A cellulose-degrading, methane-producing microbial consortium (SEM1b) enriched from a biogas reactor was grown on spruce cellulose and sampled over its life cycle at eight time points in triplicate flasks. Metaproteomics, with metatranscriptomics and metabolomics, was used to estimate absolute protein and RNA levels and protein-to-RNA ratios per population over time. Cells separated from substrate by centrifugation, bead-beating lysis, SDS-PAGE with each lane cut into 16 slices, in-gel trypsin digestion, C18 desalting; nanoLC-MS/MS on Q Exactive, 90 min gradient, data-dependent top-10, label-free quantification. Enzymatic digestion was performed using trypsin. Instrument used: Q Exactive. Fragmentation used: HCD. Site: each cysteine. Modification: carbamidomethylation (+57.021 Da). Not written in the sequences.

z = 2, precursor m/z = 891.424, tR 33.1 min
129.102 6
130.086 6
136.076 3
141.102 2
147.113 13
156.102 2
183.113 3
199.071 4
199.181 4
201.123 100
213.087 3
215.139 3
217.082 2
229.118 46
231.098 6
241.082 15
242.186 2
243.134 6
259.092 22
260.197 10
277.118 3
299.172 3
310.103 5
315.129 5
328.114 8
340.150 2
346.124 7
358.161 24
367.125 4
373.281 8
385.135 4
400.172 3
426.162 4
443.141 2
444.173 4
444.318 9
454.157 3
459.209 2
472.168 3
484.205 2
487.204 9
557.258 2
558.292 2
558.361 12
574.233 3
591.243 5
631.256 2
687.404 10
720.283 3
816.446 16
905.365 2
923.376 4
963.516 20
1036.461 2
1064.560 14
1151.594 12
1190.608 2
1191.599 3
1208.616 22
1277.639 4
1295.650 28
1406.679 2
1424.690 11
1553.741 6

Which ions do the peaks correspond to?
[(129.102, "y1-H2O"), (130.086, "y1-NH3"), (147.113, "y1"), (199.071, "int ES-H2O"), (201.123, "a2"), (215.139, "int IE-CO"), (217.082, "int ES"), (229.118, "b2"), (231.098, "int EE-CO"), (241.082, "int EE-H2O"), (242.186, "y2-H2O"), (243.134, "int IE"), (259.092, "int EE"), (260.197, "y2"), (277.118, "int FE"), (299.172, "int NAL"), (315.129, "int ENA"), (328.114, "int EES-H2O"), (340.150, "b3-H2O"), (346.124, "int EES"), (358.161, "b3"), (373.281, "y3"), (444.173, "int EENA"), (444.318, "y4"), (459.209, "a4"), (487.204, "b4"), (558.361, "y5"), (574.233, "b5"), (631.256, "b6"), (687.404, "y6"), (816.446, "y7"), (963.516, "y8"), (1064.560, "y9"), (1151.594, "y10"), (1190.608, "y11-H2O"), (1191.599, "y11-NH3"), (1208.616, "y11"), (1277.639, "y12-H2O"), (1295.650, "y12"), (1406.679, "y13-H2O"), (1424.690, "y13"), (1553.741, "y14")]

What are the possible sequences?
DIEESGSTFEENALIK [near certain, 99%]

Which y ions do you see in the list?
y1, y2, y3, y4, y5, y6, y7, y8, y9, y10, y11, y12, y13 and y14.

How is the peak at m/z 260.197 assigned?
The ion observed at m/z 260.197 is y2. It represents the last 2 residues (IK), charge 1+.